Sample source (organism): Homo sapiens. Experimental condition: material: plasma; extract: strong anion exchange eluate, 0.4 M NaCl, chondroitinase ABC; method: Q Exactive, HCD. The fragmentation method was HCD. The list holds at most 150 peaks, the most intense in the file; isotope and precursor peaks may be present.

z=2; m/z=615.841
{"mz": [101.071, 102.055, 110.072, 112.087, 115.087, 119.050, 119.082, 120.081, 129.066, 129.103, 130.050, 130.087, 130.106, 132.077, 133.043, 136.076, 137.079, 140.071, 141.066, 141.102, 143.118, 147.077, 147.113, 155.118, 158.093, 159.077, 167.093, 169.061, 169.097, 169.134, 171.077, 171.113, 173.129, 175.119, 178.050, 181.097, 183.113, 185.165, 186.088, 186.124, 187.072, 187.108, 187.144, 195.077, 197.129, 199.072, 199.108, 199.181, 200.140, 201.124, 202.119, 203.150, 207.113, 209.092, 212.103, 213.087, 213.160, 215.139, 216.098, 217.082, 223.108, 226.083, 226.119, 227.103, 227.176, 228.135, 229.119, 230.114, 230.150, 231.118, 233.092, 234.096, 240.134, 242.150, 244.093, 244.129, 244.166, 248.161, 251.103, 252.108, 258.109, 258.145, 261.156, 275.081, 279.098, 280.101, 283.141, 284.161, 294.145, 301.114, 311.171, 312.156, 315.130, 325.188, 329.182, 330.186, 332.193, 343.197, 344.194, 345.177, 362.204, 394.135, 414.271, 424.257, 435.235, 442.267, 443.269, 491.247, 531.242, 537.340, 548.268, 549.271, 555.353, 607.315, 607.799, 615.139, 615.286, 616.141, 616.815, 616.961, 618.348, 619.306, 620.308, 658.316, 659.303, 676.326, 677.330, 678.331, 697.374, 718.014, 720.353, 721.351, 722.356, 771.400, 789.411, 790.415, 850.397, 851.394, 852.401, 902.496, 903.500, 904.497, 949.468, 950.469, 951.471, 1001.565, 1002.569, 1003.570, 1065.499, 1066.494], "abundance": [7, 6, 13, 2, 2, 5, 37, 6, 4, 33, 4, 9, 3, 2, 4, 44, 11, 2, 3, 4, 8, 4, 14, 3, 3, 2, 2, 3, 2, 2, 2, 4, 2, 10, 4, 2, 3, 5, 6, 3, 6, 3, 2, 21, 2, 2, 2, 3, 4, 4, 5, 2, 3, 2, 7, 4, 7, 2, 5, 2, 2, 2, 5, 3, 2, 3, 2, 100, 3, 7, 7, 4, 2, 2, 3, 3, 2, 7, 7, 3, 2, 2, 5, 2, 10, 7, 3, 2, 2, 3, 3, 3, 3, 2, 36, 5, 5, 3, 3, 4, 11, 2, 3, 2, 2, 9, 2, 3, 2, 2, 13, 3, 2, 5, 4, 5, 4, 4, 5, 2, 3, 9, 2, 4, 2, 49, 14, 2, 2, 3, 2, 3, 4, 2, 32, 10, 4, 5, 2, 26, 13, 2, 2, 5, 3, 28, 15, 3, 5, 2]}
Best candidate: TQVLLGAGENTK - high
Modifications: none
Protein: Plasma protease C1 inhibitor (SERPING1, P05155)
Order not fixed by the main ion series: T1-Q2
Interpreted peaks:
* 147.113 = y1
* 248.161 = y2
* 362.204 = y3
* 491.247 = y4
* 548.268 = y5
* 619.306 = y6
* 676.326 = y7
* 789.411 = y8
* 902.496 = y9
* 1001.565 = y10
* 230.114 = b2
* 329.182 = b3
* 442.267 = b4
* 555.353 = b5
* 129.103 = y1-H2O
* 130.087 = y1-NH3
* 230.150 = y2-H2O
* 344.194 = y3-H2O
* 345.177 = y3-NH3
* 531.242 = y5-NH3
* 658.316 = y7-H2O
* 659.303 = y7-NH3
* 771.400 = y8-H2O
* 212.103 = b2-H2O
* 213.087 = b2-NH3
* 311.171 = b3-H2O
* 312.156 = b3-NH3
* 424.257 = b4-H2O
* 537.340 = b5-H2O
* 202.119 = a2
* 414.271 = a4
* 129.066 = GA internal
* 143.118 = LG-CO internal
* 159.077 = GE-CO internal
* 169.061 = GE-H2O internal
* 171.113 = LG internal
* 185.165 = VL-CO internal
* 186.088 = GAG internal
* 187.072 = GE internal
* 199.181 = LL-CO internal
* 200.140 = QV-CO internal
* 213.160 = VL internal
* 216.098 = NT internal
* 226.083 = EN-H2O internal
* 227.176 = LL internal
* 228.135 = QV internal
* 242.150 = LGA internal
* 244.093 = EN internal
* 258.109 = AGE internal
* 301.114 = GEN internal
* 315.130 = GAGE internal
* 101.071 = imm Q
* 102.055 = imm E
* 130.106 = y1-H2O isotope
* 231.118 = b2 isotope
* 330.186 = b3 isotope
* 443.269 = b4 isotope
* 549.271 = y5 isotope
* 620.308 = y6 isotope
* 677.330 = y7 isotope
* 678.331 = y7 2nd isotope
* 790.415 = y8 isotope
* 903.500 = y9 isotope
* 904.497 = y9 2nd isotope
* 1002.569 = y10 isotope
* 1003.570 = y10 2nd isotope